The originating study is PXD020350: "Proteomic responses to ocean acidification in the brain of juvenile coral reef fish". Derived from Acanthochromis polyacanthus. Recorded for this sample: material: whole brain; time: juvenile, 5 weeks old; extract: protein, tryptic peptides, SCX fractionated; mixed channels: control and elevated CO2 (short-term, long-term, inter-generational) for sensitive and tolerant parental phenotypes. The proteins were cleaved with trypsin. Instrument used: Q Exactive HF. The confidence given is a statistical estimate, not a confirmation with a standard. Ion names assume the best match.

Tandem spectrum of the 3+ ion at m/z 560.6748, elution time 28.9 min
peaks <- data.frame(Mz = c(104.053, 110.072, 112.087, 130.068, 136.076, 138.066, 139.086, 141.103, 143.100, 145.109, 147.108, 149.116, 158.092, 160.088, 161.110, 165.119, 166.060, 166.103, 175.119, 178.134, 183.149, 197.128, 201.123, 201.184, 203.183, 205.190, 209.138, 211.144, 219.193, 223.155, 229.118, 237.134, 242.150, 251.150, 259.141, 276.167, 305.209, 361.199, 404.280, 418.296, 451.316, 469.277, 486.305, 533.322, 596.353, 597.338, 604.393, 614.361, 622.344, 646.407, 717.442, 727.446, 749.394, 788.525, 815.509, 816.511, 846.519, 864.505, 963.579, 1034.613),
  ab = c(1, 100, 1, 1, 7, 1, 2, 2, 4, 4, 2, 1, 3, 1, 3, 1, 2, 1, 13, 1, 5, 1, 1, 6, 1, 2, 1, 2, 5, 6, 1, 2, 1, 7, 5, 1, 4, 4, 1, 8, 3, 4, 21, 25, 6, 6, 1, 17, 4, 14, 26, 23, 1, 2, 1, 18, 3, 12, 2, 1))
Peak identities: 110.07 -> H immonium; 112.09 -> R-NH3 immonium; 158.09 -> y1-NH3; 175.12 -> y1; 183.15 -> int PI-CO; 201.12 -> int DL-CO; 209.14 -> int VH-CO; 211.14 -> int PI; 223.16 -> int HL-CO; 229.12 -> int DL; 237.13 -> int VH; 242.15 -> int LQ; 251.15 -> int HL; 259.14 -> y2-NH3; 276.17 -> y2; 418.30 -> b1; 469.28 -> y4-NH3; 486.31 -> y4; 533.32 -> b2; 596.35 -> y5-H2O; 597.34 -> y5-NH3; 614.36 -> y5; 646.41 -> b3; 717.44 -> b4; 727.45 -> y6; 816.51 -> b5; 864.51 -> y7; 963.58 -> y8; 1034.61 -> y9
Leading candidate: (+304.21)-LDLAVHLQPITR - 0.99
PTMs: an iTRAQ 8-plex tag on the N-terminus
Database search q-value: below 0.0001
Protein match: U5 small nuclear ribonucleoprotein 200 kDa helicase (A0A3Q1FMF9)
Taxon: Acanthochromis polyacanthus
Residues whose order the peaks leave open: P9-I10